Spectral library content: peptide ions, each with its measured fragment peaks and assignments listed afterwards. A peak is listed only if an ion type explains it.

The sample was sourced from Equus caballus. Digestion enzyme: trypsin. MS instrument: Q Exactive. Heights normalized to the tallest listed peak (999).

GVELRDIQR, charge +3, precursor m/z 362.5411
m/z=101.072, height=31, ion=imm. Q
m/z=102.056, height=80, ion=imm. E
m/z=112.087, height=63, ion=imm. R-NH3
m/z=129.103, height=999, ion=a2
m/z=157.097, height=60, ion=b2
m/z=158.093, height=97, ion=y1-NH3
m/z=175.119, height=342, ion=y1
m/z=286.153, height=39, ion=y2-NH3
m/z=303.178, height=46, ion=y2
m/z=399.236, height=26, ion=y3-NH3
m/z=400.741, height=175, ion=y6²⁺
m/z=416.262, height=107, ion=y3
m/z=465.263, height=273, ion=y7²⁺
m/z=514.262, height=62, ion=y4-NH3
m/z=531.291, height=65, ion=y4
Match confidence: 99%